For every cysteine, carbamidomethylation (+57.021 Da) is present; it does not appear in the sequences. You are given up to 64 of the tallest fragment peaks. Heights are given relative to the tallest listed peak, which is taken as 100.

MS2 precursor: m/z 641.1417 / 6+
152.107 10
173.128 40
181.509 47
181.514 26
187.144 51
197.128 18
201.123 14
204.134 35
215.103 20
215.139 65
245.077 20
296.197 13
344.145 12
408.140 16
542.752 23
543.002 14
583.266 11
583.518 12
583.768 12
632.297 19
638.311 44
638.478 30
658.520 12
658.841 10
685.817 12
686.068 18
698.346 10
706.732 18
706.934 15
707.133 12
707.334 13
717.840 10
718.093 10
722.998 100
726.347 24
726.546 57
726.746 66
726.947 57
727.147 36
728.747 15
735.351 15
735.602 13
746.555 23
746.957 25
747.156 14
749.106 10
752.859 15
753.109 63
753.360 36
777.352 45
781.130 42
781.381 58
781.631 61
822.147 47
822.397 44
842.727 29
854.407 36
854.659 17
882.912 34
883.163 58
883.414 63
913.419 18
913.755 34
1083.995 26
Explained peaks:
204.134  y2 +GK
698.346  y6
1083.995  y19^2
722.998  y19^3
777.352  y20^3 +Y
842.727  y22^3 +PV
913.419  y24^3 +PD
215.139  b2 +LT
658.841  b12^2
197.128  b2-H2O
296.197  b3-H2O
187.144  a2
638.311  precursor-NH3^6
344.145  internal-VDE
408.140  internal-DEY
638.478  precursor-NH3^6 M+1
913.755  y24^3 M+1
Hits:
1) LTVDEYLAAKPDPVYPFSRPVCGHMNADHLEDGK [60%]
Observed mass: 3840.807 Da

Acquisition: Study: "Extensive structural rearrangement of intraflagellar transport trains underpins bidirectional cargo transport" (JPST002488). The sample was prepared from Chlamydomonas reinhardtii. Recorded for this sample: strain: CC-4422 (dhc1b-3, mt+); genotype: dhc1b-3 temperature-sensitive dynein-2 heavy chain mutant; material: cilia; treatment: 34 °C for 10 hours, in situ DSSO cross-linking; medium: Tris-acetate-phosphate (TAP); extract: DSSO cross-linked peptides, size exclusion chromatography fraction; fraction: SEC A4. The peptides come from proteins digested with trypsin. Source instrument: Orbitrap Eclipse.